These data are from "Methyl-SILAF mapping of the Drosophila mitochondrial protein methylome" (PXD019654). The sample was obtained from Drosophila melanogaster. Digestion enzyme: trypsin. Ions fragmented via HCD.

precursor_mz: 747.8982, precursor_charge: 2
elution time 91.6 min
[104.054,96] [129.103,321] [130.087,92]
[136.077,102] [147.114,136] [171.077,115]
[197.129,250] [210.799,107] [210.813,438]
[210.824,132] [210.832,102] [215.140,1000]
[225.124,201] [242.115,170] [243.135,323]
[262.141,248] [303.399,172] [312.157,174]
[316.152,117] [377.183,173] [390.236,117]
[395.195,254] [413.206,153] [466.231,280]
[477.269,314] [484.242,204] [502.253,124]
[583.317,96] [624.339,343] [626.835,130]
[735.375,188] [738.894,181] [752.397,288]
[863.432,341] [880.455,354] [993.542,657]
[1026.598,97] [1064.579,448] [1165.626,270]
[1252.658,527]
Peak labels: {"y1": 147.11, "y2": 262.14, "y3": 390.24, "y4": 477.27, "y5": 624.34, "y6": 752.40, "y7": 880.46, "y8": 993.54, "y9": 1064.58, "y10": 1165.63, "y10 2+": 583.32, "y11": 1252.66, "y11 2+": 626.84, "b2": 243.14, "b5": 502.25, "y1-H2O": 129.10, "y1-NH3": 130.09, "y6-NH3": 735.38, "y7-NH3": 863.43, "b2-H2O": 225.12, "b3-H2O": 312.16, "b4-H2O": 413.21, "b5-H2O": 484.24, "a2": 215.14, "precursor-H2O 2+": 738.89}
Hits:
#1 ELSTALQQFSKDK - 99%
Precursor error: +6.2 ppm
Protein's organism: Drosophila melanogaster
Precursor neutral mass: 1493.782 Da
Residues the ladder does not order: E1-L2